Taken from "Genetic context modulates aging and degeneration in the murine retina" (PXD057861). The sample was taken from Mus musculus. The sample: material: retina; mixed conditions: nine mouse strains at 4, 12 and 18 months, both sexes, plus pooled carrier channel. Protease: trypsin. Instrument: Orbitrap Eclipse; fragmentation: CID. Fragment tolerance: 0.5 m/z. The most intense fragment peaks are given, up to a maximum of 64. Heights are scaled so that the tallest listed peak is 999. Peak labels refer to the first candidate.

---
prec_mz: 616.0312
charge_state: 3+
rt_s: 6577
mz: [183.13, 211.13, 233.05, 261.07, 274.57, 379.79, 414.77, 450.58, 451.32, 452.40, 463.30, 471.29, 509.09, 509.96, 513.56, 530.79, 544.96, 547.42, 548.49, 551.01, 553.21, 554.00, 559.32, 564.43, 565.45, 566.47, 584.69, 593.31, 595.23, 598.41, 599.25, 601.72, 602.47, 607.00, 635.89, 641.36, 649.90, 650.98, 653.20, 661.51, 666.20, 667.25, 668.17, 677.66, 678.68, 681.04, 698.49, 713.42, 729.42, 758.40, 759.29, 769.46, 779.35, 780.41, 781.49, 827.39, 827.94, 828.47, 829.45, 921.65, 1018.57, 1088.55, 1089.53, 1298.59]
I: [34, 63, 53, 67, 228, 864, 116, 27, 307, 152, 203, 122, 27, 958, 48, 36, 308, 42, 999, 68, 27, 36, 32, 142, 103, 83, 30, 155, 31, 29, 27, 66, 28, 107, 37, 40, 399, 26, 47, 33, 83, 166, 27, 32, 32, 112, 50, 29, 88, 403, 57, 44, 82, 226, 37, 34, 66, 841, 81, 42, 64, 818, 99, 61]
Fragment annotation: {"y1": 451.32, "y2": 548.49, "y2 2+": 274.57, "y3": 661.51, "y4": 758.40, "y4 2+": 379.79, "y5": 921.65, "y6": 1018.57, "y6 2+": 509.96, "y7 2+": 559.32, "b3": 729.42, "b4": 828.47, "b4 2+": 414.77, "b5 2+": 463.30, "b6": 1088.55, "b6 2+": 544.96, "b7 2+": 593.31, "b8": 1298.59, "b8 2+": 649.90, "b9 2+": 698.49, "y9-H2O 2+": 681.04, "y4 isotope": 759.29, "b4 isotope": 829.45, "b6 isotope": 1089.53}
Assignment: [TMTpro]-YFNVPYPLPK[TMTpro]
Match confidence: very strong, 99%
Other possibilities: none
Modifications: a TMTpro tag on the N-terminus and a TMTpro tag on K10
Molecular formula: C79[13C]14H138N14[15N]4O20
Theoretical neutral mass: 1845.0686 Da
Mass error: +1.7 ppm
Backbone bonds with an ion: 7 of 9
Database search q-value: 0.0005
Taxon: Mus musculus
Residues the ladder does not order: Y1-N3